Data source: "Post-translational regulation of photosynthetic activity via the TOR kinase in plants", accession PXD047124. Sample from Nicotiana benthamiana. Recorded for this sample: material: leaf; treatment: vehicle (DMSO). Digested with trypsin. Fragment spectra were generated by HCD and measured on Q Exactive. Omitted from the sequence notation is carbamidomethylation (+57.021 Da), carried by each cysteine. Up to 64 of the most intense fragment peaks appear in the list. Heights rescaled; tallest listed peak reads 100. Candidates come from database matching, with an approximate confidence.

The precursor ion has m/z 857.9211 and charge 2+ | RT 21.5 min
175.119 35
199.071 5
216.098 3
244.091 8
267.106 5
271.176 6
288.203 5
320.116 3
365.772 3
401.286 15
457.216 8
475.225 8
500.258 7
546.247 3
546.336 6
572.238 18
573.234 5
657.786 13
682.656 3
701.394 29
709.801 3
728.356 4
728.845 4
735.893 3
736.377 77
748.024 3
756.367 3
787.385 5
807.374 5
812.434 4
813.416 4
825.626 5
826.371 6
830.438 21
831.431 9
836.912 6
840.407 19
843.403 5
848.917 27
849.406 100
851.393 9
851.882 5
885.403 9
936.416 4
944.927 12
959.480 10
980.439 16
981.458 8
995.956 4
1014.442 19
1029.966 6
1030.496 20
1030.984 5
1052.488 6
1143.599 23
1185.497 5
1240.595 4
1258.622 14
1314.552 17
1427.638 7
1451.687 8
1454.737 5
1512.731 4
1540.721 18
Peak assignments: 849.406 parent-NH3²⁺, 175.119 y1, 848.917 parent-H2O²⁺, 1540.721 b14, 1314.552 b12, 401.286 y3, 657.786 b12²⁺, 959.480 y8, 1427.638 b13, 271.176 y2-NH3, 288.203 y2, 1512.731 y13-NH3, 756.367 b7
Top hit: GQADDIRNEADELLR
Reliability: 0.80
Alternatives: GQADDIRENADELLR (prob. 0.10)
Two adjacent residues could be the other way round.